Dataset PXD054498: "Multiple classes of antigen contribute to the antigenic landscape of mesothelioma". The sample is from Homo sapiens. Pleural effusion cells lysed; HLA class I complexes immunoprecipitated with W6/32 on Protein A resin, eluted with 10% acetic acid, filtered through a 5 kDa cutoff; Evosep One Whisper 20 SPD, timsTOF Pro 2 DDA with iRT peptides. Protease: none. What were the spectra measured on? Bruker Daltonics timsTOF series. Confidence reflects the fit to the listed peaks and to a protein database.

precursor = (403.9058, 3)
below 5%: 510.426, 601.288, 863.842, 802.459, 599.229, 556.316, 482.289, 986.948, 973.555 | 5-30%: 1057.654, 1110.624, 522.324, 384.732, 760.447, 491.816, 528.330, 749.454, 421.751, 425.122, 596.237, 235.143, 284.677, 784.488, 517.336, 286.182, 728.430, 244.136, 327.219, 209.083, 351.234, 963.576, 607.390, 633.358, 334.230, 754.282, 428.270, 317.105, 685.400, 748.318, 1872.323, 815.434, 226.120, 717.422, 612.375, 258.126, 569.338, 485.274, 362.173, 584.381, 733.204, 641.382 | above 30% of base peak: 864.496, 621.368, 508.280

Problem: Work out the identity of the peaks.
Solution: internal-SR (244.136), internal-FVD (362.173), y8^2 (482.289), y4 (508.280), y5 (621.368), b6-NH3 (685.400), y6 (749.454), b7-NH3 (784.488), y7 (864.496), y8 (963.576), y9 (1110.624)

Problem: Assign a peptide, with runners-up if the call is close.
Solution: VFVDKLVSRF
Confidence: fairly confident